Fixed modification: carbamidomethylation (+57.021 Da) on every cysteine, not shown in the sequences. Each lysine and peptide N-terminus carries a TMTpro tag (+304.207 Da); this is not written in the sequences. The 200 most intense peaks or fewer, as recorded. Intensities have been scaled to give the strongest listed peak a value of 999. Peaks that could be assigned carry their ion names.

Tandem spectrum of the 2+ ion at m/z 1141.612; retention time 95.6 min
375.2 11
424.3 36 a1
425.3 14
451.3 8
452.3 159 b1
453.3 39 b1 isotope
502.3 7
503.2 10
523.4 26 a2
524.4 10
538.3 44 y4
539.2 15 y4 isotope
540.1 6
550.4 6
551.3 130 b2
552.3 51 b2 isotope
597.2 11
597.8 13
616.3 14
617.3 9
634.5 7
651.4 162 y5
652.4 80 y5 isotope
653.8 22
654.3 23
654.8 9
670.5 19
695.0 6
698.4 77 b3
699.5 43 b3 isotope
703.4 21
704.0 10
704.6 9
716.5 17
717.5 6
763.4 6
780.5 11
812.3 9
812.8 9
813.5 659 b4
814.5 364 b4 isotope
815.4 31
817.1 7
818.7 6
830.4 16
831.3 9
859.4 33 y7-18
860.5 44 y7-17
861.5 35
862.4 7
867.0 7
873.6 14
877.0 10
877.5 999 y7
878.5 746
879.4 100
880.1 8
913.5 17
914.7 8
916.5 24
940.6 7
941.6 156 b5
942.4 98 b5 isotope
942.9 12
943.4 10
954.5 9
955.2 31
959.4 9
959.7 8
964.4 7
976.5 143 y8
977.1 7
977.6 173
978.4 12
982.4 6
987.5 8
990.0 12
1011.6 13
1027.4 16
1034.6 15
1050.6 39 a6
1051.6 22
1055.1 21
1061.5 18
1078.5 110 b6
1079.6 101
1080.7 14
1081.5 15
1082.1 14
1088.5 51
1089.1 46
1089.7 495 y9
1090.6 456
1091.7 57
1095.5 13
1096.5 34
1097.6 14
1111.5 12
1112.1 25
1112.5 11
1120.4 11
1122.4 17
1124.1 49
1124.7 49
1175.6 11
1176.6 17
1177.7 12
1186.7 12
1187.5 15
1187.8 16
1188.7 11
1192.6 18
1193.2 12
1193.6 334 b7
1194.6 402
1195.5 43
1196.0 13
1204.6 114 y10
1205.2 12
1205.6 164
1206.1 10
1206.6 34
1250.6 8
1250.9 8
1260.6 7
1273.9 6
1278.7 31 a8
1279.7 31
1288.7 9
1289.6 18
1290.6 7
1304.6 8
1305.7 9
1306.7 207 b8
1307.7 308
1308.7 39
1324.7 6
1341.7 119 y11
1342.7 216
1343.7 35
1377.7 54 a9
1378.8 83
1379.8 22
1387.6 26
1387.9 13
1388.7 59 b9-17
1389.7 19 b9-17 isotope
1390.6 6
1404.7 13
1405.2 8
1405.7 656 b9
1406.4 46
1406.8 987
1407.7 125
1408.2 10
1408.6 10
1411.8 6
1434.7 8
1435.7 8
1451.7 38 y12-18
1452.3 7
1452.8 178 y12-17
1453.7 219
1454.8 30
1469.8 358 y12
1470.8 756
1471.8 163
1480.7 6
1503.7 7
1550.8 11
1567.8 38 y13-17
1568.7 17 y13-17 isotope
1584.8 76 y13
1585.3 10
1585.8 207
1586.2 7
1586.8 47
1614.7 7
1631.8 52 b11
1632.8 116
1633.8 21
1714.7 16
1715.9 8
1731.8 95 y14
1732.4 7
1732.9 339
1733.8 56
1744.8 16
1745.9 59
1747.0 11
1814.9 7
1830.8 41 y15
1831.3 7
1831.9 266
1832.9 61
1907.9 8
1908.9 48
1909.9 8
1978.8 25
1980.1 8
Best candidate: FVFDQHDLVPELYLSR (0.99)
Chemical formula: C101[13C]7H161N23[15N]2O29 | Theoretical neutral mass: 2281.2068 Da | Intensity explained: 44% | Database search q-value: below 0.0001 | Protein match: D-inositol 3-phosphate glycosyltransferase (KY5_0165c, A0A291Q0Y9) | Position in protein: 129-144 | Protein's organism: Streptomyces formicae | Stretches of unproven order: P10-E11, Y13-R16

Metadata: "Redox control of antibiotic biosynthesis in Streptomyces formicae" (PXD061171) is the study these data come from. Organism: Streptomyces formicae. Recorded for this sample: material: whole-cell biomass; medium: SFM agar; time: 5 days growth. enzyme=trypsin. Spectra were acquired by CID fragmentation; the instrument was Orbitrap Eclipse. The fragment scans are low resolution (about ±0.5 m/z).